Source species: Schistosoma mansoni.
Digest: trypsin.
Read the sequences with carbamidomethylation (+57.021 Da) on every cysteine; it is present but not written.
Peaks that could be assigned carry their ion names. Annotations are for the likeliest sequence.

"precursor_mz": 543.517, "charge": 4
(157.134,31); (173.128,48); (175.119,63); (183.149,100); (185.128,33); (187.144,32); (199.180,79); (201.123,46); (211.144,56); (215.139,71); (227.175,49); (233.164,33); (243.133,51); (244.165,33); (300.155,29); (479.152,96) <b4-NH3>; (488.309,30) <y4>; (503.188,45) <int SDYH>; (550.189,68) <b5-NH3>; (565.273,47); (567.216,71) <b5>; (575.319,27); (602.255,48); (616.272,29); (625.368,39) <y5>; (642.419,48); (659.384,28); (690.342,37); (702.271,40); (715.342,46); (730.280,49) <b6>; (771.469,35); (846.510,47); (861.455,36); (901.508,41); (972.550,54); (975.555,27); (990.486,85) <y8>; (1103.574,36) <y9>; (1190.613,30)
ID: QDHDAYQPLLSDYHVLEK (prob. 0.90)
Modifications: none; Chemical formula: C97H143N25O32; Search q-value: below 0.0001; Protein: LTD domain-containing protein (A0A5K4FFR4); Position in protein: 176-193; Species: Schistosoma mansoni; Order taken from the database: Q1-A5, Q7-L9, S11-Y13, V15-K18